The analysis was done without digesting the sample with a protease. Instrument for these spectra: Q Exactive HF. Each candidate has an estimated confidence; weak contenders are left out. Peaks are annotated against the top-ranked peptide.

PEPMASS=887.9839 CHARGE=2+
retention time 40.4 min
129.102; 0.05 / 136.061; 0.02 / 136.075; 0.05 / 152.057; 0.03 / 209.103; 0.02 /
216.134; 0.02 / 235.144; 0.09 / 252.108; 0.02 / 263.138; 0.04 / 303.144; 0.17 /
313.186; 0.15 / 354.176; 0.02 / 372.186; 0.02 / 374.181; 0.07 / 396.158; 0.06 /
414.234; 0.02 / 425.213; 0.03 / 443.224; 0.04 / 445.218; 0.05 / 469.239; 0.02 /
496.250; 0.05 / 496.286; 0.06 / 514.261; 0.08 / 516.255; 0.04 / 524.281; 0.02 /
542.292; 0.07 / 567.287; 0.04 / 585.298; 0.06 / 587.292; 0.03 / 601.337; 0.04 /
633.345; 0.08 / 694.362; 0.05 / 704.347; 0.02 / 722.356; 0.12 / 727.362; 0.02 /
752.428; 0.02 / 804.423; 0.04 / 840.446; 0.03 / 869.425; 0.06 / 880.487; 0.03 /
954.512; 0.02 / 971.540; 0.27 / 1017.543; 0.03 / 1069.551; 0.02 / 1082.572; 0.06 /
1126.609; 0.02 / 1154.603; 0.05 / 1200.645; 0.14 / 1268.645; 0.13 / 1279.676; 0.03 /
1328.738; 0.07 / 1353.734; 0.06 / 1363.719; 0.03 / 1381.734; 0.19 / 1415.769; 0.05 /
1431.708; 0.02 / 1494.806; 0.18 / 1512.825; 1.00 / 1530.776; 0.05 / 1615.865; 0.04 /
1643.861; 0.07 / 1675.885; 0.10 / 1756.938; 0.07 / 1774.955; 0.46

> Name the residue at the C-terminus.
The residue is leucine or isoleucine (L/I).

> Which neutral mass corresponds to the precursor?
1773.953 Da, obtained as 2 × (m/z − 1.00728).

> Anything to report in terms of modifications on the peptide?
No, none.

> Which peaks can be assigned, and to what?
{"496.29": "y4", "633.35": "y5", "971.54": "y8", "1200.65": "y10", "1328.74": "y11", "1415.77": "y12", "1512.83": "y13", "1675.89": "y14", "263.14": "b2", "804.42": "b7", "1279.68": "b11", "1530.78": "b13", "1643.86": "b14", "954.51": "y8-17", "1082.57": "y9-17", "1494.81": "y13-18", "235.14": "a2", "1615.87": "a14", "1774.96": "parent", "216.13": "SK internal", "252.11": "HN internal", "313.19": "PSK internal", "414.23": "PSKT internal", "542.29": "PSKTQ internal", "727.36": "PLQHHN internal", "136.08": "imm Y"}

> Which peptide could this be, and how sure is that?
VYPSKTQPLQHHNLL
How sure: high

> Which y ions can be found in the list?
y4, y5, y8, y10, y11, y12, y13 and y14.